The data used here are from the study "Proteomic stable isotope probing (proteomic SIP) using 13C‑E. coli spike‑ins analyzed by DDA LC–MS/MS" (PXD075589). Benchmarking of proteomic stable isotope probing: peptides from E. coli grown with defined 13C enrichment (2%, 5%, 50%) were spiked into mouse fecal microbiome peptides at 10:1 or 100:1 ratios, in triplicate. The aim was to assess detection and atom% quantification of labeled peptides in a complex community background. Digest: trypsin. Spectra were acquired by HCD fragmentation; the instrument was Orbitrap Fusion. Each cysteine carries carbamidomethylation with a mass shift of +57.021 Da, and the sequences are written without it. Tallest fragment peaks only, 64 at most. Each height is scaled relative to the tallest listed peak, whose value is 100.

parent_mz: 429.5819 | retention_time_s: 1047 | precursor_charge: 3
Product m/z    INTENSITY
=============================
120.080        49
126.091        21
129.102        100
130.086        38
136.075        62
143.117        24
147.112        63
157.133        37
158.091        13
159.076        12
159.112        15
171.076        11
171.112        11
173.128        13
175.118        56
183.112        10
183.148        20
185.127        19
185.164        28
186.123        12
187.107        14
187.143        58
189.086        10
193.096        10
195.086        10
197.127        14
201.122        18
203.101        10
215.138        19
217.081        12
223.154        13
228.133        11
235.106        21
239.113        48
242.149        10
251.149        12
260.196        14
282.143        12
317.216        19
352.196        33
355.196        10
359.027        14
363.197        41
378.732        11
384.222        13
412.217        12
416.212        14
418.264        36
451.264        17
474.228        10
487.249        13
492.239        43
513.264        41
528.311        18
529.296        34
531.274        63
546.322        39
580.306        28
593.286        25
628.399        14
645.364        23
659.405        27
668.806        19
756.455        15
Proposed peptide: KSVDTPLQTGIK [99%]
Modifications: none
Precursor error: -0.2 ppm
Intensity explained: 36%
Cleavages seen: 7 of 11
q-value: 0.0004
Observed mass: 1285.724 Da
Stretches of unproven order: K1-T5
Ions assigned: 129.102 = y1-H2O | 147.112 = y1 | 531.274 = b5 | 513.264 = b5-H2O | 546.322 = y5 | 130.086 = y1-NH3 | 418.264 = y4 | 529.296 = y5-NH3 | 659.405 = y6 | 317.216 = y3 | 528.311 = y5-H2O | 201.122 = y4-NH3 2+ | 756.455 = y7 | 159.112 = y3 2+ | 260.196 = y2 | 412.217 = b4-H2O | 378.732 = y7 2+